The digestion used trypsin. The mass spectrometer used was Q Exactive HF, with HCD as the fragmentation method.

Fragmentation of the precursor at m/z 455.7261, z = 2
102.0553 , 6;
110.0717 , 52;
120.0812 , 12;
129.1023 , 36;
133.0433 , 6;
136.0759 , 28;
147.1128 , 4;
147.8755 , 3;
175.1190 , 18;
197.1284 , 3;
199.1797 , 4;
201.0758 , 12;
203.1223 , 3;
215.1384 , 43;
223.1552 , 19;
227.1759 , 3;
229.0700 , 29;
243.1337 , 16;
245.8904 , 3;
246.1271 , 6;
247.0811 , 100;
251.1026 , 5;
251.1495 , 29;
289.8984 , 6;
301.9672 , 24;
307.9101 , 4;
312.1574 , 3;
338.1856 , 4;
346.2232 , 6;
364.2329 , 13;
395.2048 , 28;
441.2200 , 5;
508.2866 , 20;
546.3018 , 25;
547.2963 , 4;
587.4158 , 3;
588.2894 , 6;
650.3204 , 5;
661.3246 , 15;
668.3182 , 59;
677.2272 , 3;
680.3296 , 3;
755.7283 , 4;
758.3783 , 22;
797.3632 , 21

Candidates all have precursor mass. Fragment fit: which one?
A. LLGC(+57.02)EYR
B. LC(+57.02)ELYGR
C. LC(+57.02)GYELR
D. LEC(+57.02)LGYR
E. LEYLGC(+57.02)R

Pick D, LEC(+57.02)LGYR. A count of matched b and y ions gives 4 for A, 4 for B, 2 for C, 7 for D and 4 for E.

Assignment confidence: very high
Interpreted peaks:
* 102.0553 = E immonium
* 133.0433 = C(cam) immonium
* 136.0759 = Y immonium
* 175.1190 = y1
* 215.1384 = a2
* 243.1337 = b2
* 338.1856 = y2
* 395.2048 = y3
* 508.2866 = y4
* 668.3182 = y5
* 797.3632 = y6